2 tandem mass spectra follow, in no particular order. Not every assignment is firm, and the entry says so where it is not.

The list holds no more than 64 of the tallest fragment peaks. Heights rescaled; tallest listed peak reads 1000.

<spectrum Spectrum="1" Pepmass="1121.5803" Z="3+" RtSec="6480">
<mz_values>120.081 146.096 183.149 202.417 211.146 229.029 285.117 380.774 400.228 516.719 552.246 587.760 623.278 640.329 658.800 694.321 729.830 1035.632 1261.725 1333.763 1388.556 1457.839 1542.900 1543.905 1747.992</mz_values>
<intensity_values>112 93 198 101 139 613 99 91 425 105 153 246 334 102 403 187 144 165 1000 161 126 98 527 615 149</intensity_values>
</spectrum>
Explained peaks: [(400.228, "y4"), (1035.632, "y11"), (1261.725, "y13"), (1542.900, "y16"), (285.117, "b3-H2O"), (120.081, "immonium F"), (1543.905, "y16 isotope")]
Proposed peptide: TNSIC(cam)DGAAAAAAAAAAASGFPLAPEPAALLAVPGAR
Confidence: 0.60

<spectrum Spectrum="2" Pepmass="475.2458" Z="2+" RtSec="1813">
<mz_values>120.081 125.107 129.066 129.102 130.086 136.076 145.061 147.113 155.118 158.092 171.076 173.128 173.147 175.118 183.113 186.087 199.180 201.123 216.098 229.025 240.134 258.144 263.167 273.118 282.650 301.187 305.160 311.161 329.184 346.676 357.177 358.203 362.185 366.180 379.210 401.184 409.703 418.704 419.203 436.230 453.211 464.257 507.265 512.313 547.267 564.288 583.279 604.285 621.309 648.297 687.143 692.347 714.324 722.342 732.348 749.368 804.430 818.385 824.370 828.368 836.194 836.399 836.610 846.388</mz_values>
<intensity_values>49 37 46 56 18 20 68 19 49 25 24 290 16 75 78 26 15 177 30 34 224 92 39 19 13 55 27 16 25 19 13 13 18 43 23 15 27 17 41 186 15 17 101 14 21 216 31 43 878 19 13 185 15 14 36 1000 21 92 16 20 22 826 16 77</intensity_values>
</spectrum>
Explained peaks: [(175.118, "y1"), (379.210, "y3"), (436.230, "y4"), (507.265, "y5"), (564.288, "y6"), (282.650, "y6++"), (621.309, "y7"), (311.161, "y7++"), (692.347, "y8"), (346.676, "y8++"), (749.368, "y9"), (836.399, "y10"), (418.704, "y10++"), (201.123, "b2"), (258.144, "b3"), (329.184, "b4"), (158.092, "y1-NH3"), (305.160, "y2-NH3"), (362.185, "y3-NH3"), (419.203, "y4-NH3"), (547.267, "y6-NH3"), (604.285, "y7-NH3"), (732.348, "y9-NH3"), (818.385, "y10-H2O"), (409.703, "y10-H2O++"), (183.113, "b2-H2O"), (240.134, "b3-H2O"), (173.128, "a2"), (301.187, "a4"), (129.066, "internal-GA"), (145.061, "internal-SG"), (186.087, "internal-GAG"), (216.098, "internal-SGA"), (273.118, "internal-SGAG"), (120.081, "immonium F")]
Proposed peptide: LSGAGGAGGFR
Confidence: 0.99
Molecular formula: C40H64N14O13
Calculated monoisotopic mass: 948.4777 Da
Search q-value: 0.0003

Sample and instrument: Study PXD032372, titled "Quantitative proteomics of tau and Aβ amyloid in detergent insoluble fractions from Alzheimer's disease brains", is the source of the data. Species sampled: Homo sapiens. Experimental condition: material: frontal cortex; clinical group: Alzheimer's disease. The protease here was trypsin. Instrument: Orbitrap Eclipse, HCD.